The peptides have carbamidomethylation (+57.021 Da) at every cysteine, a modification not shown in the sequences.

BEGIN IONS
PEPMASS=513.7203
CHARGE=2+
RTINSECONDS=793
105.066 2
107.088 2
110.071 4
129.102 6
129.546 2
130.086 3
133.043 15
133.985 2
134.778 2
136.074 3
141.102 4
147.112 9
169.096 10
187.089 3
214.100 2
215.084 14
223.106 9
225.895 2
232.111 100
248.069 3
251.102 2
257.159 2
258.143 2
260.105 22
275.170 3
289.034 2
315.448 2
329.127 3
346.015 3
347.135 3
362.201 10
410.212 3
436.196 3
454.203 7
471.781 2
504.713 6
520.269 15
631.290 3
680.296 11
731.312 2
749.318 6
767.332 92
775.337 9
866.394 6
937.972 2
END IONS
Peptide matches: {"CVSCGTSQK": 0.99}
Elemental formula: C38H67N13O16S2
Mass error: -0.9 ppm
Bonds covered: 7 of 8
Protein match: Lipase member H (LIPH, Q8WWY8)
Organism: Homo sapiens
Neutral mass: 1025.426 Da
Order not fixed by the main ion series: G5-T6
Assigned peaks: 147.112 -> y1+, 275.170 -> y2+, 362.201 -> y3+, 520.269 -> y5+, 680.296 -> y6+, 767.332 -> y7+, 866.394 -> y8+, 260.105 -> b2+, 347.135 -> b3+, 129.102 -> y1-H2O+, 130.086 -> y1-NH3+, 257.159 -> y2-H2O+, 258.143 -> y2-NH3+, 749.318 -> y7-H2O+, 329.127 -> b3-H2O+, 133.043 -> a1+, 232.111 -> a2+, 504.713 -> precursor-H2O++, 248.069 -> int SC

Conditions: The sample originates from Homo sapiens. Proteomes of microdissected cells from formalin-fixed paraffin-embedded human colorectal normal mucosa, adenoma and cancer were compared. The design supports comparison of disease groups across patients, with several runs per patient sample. Conditions of this sample: material: colorectal tissue, microdissected cells (FFPE); clinical group: normal mucosa. The sample was digested using trypsin. Fragmentation used: HCD.